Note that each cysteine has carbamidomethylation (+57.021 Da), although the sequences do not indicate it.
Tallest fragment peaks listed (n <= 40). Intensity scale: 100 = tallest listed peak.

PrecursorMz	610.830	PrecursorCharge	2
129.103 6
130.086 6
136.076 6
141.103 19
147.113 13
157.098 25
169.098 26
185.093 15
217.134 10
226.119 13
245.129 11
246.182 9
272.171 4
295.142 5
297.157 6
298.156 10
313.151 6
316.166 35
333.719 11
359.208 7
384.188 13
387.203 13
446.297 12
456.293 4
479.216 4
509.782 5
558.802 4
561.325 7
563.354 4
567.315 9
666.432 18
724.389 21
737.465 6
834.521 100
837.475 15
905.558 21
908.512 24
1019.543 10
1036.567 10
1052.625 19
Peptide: SPQAIYDSLVK
Confidence: 99%
PTMs: none | Measured neutral mass: 1219.645 Da | Termini: one end was not made by the enzyme
Fragment matches: {"147.11": "y1", "246.18": "y2", "446.30": "y4", "561.33": "y5", "724.39": "y6", "837.48": "y7", "908.51": "y8", "1036.57": "y9", "567.32": "y10^2", "185.09": "b2", "313.15": "b3", "384.19": "b4", "129.10": "y1-H2O", "130.09": "y1-NH3", "1019.54": "y9-NH3", "509.78": "y9-H2O^2", "558.80": "y10-NH3^2", "295.14": "b3-H2O", "157.10": "a2", "297.16": "int(PQA)", "479.22": "int(IYDS)", "136.08": "imm. Y"}

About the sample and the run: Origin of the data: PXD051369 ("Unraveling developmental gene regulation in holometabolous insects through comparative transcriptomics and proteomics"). The specimen is from Bombyx mori. Conditions of this sample: material: whole animal; time: pupa, day 3 post-pupation; stage: pupa. The peptides come from proteins digested with trypsin. The mass spectrometer used was Orbitrap Exploris 480, with HCD as the fragmentation method.